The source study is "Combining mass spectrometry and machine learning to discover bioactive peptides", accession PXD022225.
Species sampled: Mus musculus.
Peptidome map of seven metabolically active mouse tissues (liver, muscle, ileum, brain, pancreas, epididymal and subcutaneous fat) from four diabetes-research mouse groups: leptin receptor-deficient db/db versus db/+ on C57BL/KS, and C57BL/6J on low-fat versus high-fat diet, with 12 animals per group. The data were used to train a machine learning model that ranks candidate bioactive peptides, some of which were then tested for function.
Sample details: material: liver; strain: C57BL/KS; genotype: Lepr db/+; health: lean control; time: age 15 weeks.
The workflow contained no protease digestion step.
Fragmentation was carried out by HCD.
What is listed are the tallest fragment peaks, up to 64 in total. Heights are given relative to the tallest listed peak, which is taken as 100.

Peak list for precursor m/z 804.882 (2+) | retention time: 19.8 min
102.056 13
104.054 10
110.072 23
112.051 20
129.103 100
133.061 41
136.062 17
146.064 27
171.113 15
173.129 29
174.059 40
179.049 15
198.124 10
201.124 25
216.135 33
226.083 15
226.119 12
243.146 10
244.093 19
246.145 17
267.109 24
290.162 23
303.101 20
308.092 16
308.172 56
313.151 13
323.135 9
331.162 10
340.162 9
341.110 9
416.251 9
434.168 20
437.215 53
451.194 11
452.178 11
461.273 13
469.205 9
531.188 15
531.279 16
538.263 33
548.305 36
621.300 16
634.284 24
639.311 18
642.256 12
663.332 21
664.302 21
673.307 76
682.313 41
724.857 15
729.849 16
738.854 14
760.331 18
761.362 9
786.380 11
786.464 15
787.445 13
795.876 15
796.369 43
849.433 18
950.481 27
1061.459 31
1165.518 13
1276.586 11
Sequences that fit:
1. (ac)-MENNKTSVDSKSIN | 0.99
Modified residues: acetylation on the N-terminus
Intensity explained: 54%
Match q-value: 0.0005
Annotation:
102.056 → immonium E
104.054 → immonium M
133.061 → y1+
146.064 → a1+
173.129 → int(SI-CO)
174.059 → b1+
198.124 → int(SK-H2O)
201.124 → int(SI)
216.135 → int(SK)
226.083 → int(EN-H2O)
243.146 → int(NK)
244.093 → int(EN)
246.145 → y2+
303.101 → b2+
313.151 → int(DSK-H2O)
331.162 → int(DSK)
416.251 → int(KTSV)
461.273 → y4+
531.188 → b4+
531.279 → y5-NH3+
548.305 → y5+
642.256 → b5-NH3+
663.332 → y6+
673.307 → b12-H2O++
682.313 → b12++
729.849 → b13-H2O++
738.854 → b13++
760.331 → b6+
795.876 → precursor-H2O++
796.369 → precursor-NH3++
849.433 → y8+
950.481 → y9+
1061.459 → b9+
1276.586 → b11+